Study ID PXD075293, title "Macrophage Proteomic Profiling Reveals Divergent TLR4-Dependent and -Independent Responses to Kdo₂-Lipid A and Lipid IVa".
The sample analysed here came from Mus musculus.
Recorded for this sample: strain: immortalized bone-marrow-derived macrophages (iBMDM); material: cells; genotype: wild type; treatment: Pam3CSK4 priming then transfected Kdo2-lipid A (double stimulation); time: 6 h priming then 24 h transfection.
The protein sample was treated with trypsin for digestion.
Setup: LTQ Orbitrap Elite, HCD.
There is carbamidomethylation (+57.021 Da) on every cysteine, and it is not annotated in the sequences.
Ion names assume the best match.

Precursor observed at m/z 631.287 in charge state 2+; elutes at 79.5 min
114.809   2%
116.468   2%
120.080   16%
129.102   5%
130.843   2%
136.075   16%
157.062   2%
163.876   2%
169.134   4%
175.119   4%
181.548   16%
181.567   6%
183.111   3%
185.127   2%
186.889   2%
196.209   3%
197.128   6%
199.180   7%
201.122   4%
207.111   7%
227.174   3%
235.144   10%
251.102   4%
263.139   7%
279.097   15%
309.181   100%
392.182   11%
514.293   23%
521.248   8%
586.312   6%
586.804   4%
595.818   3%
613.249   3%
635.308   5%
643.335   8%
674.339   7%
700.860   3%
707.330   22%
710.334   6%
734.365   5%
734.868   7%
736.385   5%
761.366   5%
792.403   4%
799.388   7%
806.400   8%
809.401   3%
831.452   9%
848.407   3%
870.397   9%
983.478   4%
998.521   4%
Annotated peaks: 175.119: y1 | 521.248: y4 | 707.330: y5 | 870.397: y6 | 983.478: y7 | 279.097: b2 | 392.182: b3 | 643.335: y5-CH4SO | 806.400: y6-CH4SO | 251.102: a2 | 136.075: Y immonium
Peptide matches:
- YDLYWQAM[Oxidation]R, 99%
PTMs: oxidation on M8; Chemical formula: C58H80N14O16S; Calculated mass: 1260.5597 Da; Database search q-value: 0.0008; Organism: Mus musculus; Specificity: one end was not made by the enzyme; Order taken from the database: Y1-D2, Q6-M8